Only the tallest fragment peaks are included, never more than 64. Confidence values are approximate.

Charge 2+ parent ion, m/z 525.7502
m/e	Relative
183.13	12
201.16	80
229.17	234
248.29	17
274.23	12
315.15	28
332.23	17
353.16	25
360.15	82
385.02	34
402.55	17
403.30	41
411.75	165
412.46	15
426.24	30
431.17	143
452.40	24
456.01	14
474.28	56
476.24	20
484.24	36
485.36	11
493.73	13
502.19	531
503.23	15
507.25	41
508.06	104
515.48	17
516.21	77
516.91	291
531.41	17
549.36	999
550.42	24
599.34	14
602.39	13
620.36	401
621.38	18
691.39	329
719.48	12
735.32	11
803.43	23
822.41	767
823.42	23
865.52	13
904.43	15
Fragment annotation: 549.36 y5; 822.41 y8; 502.19 b5; 620.36 y6; 691.39 y7; 516.91 precursor-18^2; 229.17 b2; 411.75 y8^2; 431.17 b4; 360.15 b3; 201.16 a2; 474.28 a5; 403.30 a4; 484.24 b5-18; 550.42 y5 M+1; 452.40 y4; 803.43 b8; 823.42 y8 M+1; 476.24 y9^2; 621.38 y6 M+1; 904.43 b9; 503.23 b5 M+1; 599.34 b6; 485.36 b5-18 M+1
Shortlist: {"VEMAAPGM(+15.99)TK": "99%"}
Modified residues: oxidation on M8; Chemical formula: C43H75N11O15S2; Matched intensity: 89%; Backbone bonds with an ion: 8 of 9; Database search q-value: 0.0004; Protein match: Hsp20/alpha crystallin family protein (DW011_06320, A0A0P0FDI3); Organism: Bacteroides thetaiotaomicron; Order not fixed by the main ion series: G7-M8

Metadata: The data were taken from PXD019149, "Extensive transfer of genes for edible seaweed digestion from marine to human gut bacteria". Sample origin: Bacteroides thetaiotaomicron. The sample: strain: 3731. The protein sample was treated with trypsin for digestion. The fragmentation method was CID, and the measurements were made on LTQ Orbitrap Classic. Fragments were measured at unit resolution, so match them within 0.5 m/z.